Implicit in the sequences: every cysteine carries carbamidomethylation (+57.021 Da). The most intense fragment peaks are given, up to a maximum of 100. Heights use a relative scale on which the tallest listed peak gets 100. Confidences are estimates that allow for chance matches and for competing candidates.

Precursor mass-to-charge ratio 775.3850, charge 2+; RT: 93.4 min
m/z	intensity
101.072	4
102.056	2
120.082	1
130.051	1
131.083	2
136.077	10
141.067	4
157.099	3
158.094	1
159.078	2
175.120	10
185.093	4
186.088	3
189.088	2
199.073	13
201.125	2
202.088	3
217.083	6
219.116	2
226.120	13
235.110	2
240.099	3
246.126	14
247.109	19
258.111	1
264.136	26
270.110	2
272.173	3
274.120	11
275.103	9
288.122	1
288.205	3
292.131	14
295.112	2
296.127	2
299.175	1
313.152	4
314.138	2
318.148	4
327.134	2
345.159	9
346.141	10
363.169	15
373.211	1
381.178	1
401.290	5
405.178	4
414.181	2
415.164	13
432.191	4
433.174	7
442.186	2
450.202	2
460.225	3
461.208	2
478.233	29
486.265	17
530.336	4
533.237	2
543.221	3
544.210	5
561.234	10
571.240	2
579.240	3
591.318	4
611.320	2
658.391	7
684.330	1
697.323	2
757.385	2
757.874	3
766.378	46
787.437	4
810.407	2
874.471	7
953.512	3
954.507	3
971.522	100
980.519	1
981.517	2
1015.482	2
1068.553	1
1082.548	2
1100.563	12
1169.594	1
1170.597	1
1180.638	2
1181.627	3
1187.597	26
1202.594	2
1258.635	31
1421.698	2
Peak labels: y(1) +R at 175.120 | y(2) +L at 288.205 | y(3) +L at 401.290 | y(4) +E at 530.336 | y(5) +Q at 658.391 | y(6) +E at 787.437 | y(7) +S at 874.471 | y(8) +P at 971.522 | y(8)^2 at 486.265 | y(9) +E at 1100.563 | y(10) +S at 1187.597 | y(11) +A at 1258.635 | y(12) +Y at 1421.698 | b(2) +QY at 292.131 | b(3) +A at 363.169 | b(4) +S at 450.202 | b(5) +E at 579.240 | y(1)-17 at 158.094 | y(8)-18 at 953.512 | y(9)-18 at 1082.548 | y(10)-18 at 1169.594 | b(2)-18 at 274.120 | b(2)-17 at 275.103 | b(3)-18 at 345.159 | b(3)-17 at 346.141 | b(4)-18 at 432.191 | b(4)-17 at 433.174 | b(5)-18 at 561.234 | a(1) at 101.072 | a(2) at 264.136 | parent-18^2 at 766.378 | int AS-28 at 131.083 | int AS-18 at 141.067 | int PS-28 at 157.099 | int AS at 159.078 | int PS at 185.093 | int SE-28 at 189.088 | int SE-18 at 199.073 | int SE at 217.083 | int YA at 235.110 | int EQ-18 at 240.099 | int EQ at 258.111 | int ASE-18 at 270.110 | int ASE at 288.122 | int SEP-18 at 296.127 | int SEP at 314.138 | int PSEQE at 571.240 | immonium E at 102.056 | immonium Y at 136.077 | y(10)-18+i at 1170.597
Ranked matches: {"QYASEPSEQELLR": "almost certain"}
Modified residues: none | Molecular formula: C66H104N18O25 | Calculated mass: 1548.7420 Da | Error: +8.7 ppm | Explained intensity: 73% | Bonds covered: 12 of 12 | Protein match: NADPH--cytochrome P450 reductase (POR, P16435) | Taxon: Homo sapiens

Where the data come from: Organism: Homo sapiens. Recorded for this sample: method: Q Exactive, LC-MS/MS. The technique used to fragment the peptides was HCD.